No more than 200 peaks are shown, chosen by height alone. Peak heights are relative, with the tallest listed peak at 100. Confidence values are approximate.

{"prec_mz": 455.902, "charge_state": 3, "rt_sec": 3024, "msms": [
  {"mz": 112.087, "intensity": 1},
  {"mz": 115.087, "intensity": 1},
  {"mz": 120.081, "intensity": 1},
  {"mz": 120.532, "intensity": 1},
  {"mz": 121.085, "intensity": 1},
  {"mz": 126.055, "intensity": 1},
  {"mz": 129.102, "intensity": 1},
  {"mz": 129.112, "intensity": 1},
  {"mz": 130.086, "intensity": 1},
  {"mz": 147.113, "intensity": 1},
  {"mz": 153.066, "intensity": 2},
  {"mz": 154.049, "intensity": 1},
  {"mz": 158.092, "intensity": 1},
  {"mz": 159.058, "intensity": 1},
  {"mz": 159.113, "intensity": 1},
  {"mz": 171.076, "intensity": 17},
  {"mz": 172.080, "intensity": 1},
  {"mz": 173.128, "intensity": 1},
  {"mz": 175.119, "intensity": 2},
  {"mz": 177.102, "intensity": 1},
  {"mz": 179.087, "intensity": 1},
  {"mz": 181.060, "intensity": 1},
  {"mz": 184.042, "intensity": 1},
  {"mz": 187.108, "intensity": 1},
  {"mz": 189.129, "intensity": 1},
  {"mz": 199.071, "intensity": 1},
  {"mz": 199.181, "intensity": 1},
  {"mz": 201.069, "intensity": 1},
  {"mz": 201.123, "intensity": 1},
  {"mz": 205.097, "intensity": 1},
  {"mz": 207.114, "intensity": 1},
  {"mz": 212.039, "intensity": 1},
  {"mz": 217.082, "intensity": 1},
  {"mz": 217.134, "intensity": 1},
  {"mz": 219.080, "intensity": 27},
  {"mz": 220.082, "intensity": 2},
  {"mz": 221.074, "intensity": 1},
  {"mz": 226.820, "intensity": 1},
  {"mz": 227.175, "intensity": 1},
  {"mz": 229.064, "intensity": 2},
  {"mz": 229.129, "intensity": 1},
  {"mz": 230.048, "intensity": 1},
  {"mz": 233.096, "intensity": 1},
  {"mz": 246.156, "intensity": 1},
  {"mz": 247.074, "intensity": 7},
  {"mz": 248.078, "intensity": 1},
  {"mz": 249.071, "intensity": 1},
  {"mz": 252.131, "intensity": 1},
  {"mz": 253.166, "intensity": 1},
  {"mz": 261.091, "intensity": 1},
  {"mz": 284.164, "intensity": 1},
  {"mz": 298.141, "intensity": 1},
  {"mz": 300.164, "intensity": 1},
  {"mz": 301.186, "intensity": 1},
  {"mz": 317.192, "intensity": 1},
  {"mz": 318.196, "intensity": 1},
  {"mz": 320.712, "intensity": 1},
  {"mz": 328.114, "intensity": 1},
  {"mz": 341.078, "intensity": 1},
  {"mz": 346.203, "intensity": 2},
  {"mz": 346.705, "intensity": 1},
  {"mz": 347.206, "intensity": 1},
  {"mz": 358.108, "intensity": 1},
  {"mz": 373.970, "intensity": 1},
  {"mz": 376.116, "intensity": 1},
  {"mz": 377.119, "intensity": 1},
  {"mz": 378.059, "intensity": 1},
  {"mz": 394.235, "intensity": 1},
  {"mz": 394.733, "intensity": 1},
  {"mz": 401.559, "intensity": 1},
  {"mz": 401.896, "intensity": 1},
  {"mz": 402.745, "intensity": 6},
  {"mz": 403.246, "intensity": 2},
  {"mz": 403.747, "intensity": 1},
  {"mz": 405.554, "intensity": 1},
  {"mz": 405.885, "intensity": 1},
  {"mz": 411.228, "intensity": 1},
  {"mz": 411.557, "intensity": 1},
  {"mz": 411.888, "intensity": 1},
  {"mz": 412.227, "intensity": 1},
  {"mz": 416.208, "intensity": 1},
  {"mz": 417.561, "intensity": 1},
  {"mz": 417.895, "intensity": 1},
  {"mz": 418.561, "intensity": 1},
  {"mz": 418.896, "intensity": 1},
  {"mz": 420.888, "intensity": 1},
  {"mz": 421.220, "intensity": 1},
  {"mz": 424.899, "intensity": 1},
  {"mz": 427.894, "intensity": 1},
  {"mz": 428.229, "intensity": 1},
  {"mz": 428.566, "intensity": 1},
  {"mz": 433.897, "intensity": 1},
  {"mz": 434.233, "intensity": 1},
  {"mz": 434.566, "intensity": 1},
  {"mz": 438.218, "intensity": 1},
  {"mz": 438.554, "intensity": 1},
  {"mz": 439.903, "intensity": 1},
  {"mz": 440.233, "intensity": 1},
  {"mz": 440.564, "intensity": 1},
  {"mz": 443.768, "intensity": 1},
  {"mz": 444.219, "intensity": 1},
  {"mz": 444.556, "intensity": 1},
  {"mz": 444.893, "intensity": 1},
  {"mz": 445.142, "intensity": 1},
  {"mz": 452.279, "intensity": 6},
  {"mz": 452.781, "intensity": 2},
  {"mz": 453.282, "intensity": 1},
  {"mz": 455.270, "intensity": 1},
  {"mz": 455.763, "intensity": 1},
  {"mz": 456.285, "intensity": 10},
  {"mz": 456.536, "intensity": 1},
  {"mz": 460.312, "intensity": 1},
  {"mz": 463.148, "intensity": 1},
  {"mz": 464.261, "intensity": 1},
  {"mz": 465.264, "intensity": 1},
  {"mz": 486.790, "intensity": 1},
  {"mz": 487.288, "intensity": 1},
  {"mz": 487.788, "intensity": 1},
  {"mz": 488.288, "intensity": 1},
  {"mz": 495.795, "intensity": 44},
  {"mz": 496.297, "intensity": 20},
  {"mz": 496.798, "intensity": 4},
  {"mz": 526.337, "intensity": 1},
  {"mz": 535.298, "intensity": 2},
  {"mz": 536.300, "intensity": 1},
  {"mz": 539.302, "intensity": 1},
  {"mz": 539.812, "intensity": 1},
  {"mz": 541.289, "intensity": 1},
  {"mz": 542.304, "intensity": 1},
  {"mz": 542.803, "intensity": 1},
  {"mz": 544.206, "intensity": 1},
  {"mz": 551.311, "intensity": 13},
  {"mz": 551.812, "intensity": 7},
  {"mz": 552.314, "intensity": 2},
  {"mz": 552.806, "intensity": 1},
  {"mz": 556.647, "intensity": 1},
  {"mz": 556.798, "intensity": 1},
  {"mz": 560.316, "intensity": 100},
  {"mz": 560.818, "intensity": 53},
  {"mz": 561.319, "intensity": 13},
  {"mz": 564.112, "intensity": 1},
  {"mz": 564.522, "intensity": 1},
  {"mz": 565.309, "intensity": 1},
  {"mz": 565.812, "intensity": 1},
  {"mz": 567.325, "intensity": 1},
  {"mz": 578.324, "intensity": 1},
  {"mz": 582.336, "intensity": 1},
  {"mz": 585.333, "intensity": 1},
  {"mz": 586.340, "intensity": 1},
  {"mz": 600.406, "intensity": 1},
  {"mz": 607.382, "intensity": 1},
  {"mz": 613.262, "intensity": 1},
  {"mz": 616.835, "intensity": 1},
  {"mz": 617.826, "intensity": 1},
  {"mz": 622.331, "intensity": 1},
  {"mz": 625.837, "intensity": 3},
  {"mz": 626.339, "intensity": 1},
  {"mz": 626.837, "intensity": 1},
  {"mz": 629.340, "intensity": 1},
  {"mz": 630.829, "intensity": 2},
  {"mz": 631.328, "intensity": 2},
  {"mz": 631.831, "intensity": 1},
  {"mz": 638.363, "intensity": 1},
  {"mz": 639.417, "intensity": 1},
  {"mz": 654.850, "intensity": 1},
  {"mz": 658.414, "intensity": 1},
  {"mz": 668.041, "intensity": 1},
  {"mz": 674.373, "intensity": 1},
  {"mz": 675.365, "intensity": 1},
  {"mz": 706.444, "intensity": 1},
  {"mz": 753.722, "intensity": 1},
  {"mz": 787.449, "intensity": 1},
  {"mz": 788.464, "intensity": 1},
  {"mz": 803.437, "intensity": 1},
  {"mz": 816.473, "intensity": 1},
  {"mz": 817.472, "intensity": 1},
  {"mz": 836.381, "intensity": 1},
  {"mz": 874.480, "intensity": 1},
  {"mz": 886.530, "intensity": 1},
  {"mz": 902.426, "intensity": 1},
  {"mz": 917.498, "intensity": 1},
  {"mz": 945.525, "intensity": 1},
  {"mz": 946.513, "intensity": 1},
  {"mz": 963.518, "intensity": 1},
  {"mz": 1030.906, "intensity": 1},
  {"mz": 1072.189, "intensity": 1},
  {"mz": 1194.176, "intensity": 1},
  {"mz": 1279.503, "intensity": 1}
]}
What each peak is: 175.12: y1 +R, 246.16: y2 +A, 317.19: y3 +A, 464.26: y4 +F, 535.30: y5 +A, 346.20: y6²⁺ +R, 402.75: y7²⁺ +L, 452.28: y8²⁺ +V, 495.80: y9²⁺ +S, 560.32: y10²⁺ +E, 625.84: y11²⁺ +M, 417.56: y11³⁺, 247.07: b2 +DM, 376.12: b3 +E, 463.15: b4 +S, 416.21: b7²⁺ +VLR, 158.09: y1-NH3, 229.13: y2-NH3, 300.16: y3-NH3, 674.37: y6-NH3, 787.45: y7-NH3, 394.24: y7-NH3²⁺, 886.53: y8-NH3, 443.77: y8-NH3²⁺, 486.79: y9-H2O²⁺, 551.31: y10-H2O²⁺, 616.84: y11-H2O²⁺, 229.06: b2-H2O, 358.11: b3-H2O, 445.14: b4-H2O, 544.21: b5-H2O, 219.08: a2, 159.11: internal SV-CO, 187.11: internal SV, 199.07: internal ES-H2O, 217.08: internal ES, 233.10: internal ME-CO, 261.09: internal ME, 112.09: Imm-R-NH3, 120.08: Imm-F, 129.11: Imm-R, 121.09: Imm-F iso1, 220.08: a2 iso1, 248.08: b2 iso1, 318.20: y3 iso1, 346.71: y6²⁺ iso1, 347.21: y6²⁺ iso2, 377.12: b3 iso1, 394.73: y7-NH3²⁺ iso1, 403.25: y7²⁺ iso1, 403.75: y7²⁺ iso2, 417.90: y11³⁺ iso1, 452.78: y8²⁺ iso1, 453.28: y8²⁺ iso2, 465.26: y4 iso1, 487.29: y9-H2O²⁺ iso1, 487.79: y9-H2O²⁺ iso2, 488.29: y9-H2O²⁺ iso3, 496.30: y9²⁺ iso1, 496.80: y9²⁺ iso2, 536.30: y5 iso1, 551.81: y10-H2O²⁺ iso1, 552.31: y10-H2O²⁺ iso2, 560.82: y10²⁺ iso1, 561.32: y10²⁺ iso2, 626.34: y11²⁺ iso1, 626.84: y11²⁺ iso2
Plausible peptides:
#1 DMESVLRAFAAR, probability 0.99
Formula: C58H96N18O18S
Calculated mass: 1364.6871 Da
Explained intensity: 84%
Stretches of unproven order: none

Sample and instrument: Conditions of this sample: run type: standard. Ion dissociation was performed by HCD. Material: synthetic peptides.